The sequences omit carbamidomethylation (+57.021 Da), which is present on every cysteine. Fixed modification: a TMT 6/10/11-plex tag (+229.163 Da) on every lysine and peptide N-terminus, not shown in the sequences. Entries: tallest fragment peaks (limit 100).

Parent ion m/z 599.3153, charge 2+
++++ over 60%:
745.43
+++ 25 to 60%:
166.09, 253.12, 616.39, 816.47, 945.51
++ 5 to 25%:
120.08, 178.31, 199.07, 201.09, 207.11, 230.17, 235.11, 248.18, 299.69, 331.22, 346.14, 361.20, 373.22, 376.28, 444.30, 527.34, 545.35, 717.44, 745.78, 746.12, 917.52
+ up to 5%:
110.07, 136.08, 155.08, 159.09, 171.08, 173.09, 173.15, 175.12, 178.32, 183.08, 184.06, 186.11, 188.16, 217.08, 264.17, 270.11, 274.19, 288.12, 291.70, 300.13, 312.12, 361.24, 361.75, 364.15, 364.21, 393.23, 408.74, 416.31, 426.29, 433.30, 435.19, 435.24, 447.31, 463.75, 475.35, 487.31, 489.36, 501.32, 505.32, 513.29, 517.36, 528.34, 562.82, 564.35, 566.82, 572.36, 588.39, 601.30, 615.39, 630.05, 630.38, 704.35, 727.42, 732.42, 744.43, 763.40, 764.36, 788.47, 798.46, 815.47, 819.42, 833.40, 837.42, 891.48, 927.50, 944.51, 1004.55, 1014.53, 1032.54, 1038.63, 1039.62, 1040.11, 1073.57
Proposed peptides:
1. TLTAEAESF: 0.99
Monoisotopic mass: 1196.6128 Da
Intensity explained: 72%
Protein match: ATP synthase subunit alpha, chloroplastic (atpA, P56757)
Location: 481-489
Organism: Arabidopsis thaliana
Neutral mass: 1196.616 Da
Cleavage: one end was not made by the enzyme
Stretches of unproven order: none
Peaks accounted for: F immonium (120.08), TA-H2O internal (155.08), y1 (166.09), TA internal (173.09), AE-H2O internal (183.08), ES-H2O internal (199.07), AE internal (201.09), ES internal (217.08), whole tag (230.17), y2-H2O (235.11), y2 (253.12), AES-H2O internal (270.11), AES internal (288.12), b1 (331.22), y3-H2O (364.15), a2 (416.31), b2-H2O (426.29), y4-H2O (435.19), b2 (444.30), a3 (517.36), b3-H2O (527.34), b3 (545.35), a4 (588.39), b4 (616.39), a5 (717.44), b5-H2O (727.42), b5 (745.43), a6 (788.47), b6-H2O (798.46), b6 (816.47), a7 (917.52), b7-H2O (927.50), b7 (945.51), a8 (1004.55), b8-H2O (1014.53), b8 (1032.54)

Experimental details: The biological material was derived from Arabidopsis thaliana. Sample conditions: strain: Col-4; material: seedlings; genotype: wild type; medium: half-strength Murashige and Skoog, 1% sucrose, agar; fraction: 5. The proteins underwent trypsin digestion. Instrument used: Orbitrap Fusion Lumos. Fragmentation used: HCD.